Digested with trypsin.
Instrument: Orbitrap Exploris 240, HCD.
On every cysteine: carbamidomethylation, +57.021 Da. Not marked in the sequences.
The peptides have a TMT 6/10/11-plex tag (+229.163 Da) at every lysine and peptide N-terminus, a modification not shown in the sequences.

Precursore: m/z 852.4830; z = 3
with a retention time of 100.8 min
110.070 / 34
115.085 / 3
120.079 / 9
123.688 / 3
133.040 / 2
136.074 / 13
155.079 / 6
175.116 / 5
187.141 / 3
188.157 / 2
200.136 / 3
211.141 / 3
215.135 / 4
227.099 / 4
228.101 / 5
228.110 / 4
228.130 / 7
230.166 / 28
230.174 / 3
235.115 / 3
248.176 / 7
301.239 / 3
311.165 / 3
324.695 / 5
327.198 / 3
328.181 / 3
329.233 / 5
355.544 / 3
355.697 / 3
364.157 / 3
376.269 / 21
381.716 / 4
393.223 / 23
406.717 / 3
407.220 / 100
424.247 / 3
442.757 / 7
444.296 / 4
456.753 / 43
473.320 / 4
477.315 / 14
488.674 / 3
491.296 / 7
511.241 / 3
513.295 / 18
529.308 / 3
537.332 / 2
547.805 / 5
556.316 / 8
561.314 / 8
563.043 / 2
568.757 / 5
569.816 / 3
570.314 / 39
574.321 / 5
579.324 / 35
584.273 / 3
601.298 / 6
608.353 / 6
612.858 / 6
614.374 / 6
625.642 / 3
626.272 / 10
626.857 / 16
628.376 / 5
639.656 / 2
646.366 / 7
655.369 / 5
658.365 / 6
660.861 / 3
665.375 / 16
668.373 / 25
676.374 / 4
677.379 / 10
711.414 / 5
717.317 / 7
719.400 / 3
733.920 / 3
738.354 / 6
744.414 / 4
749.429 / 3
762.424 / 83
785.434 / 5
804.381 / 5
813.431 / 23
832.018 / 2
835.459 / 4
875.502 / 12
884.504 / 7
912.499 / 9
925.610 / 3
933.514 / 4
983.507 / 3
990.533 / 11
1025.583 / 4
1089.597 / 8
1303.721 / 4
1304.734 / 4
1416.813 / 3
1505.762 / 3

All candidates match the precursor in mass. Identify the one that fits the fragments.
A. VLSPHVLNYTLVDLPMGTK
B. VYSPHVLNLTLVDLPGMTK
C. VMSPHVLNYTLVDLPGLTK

B
Tally of matched b and y ions: 11 for A, 22 for B and 3 for C.

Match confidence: 99%
Explained peaks: 407.220 is b5^2, 762.424 is y5, 456.753 is b6^2, 570.314 is b8^2, 579.324 is b3, 110.070 is H immonium, 230.166 is tag ion, 668.373 is b10-H2O^2, 813.431 is b5, 376.269 is y1, 513.295 is b7^2, 626.857 is b9^2, 665.375 is y4, 477.315 is y2, 136.074 is Y immonium, 875.502 is y6, 990.533 is y7, 677.379 is b10^2, 912.499 is b6, 1089.597 is y8, 561.314 is b3-H2O, 228.130 is LN internal, 884.504 is a6, 155.079 is PG internal, 608.353 is y3, 658.365 is b4-H2O, 329.233 is b1, 785.434 is a5, 744.414 is y5-H2O, 1304.734 is y10 13C, 215.135 is LT internal, 1303.721 is y10, 676.374 is b4, 381.716 is y5^2, 1025.583 is b7, 301.239 is a1, 733.920 is b11^2, 328.181 is LVD internal, 200.136 is LN-CO internal, 327.198 is VLN internal, 1416.813 is y11, 235.115 is PH internal, 211.141 is LP internal, 187.141 is LT-CO internal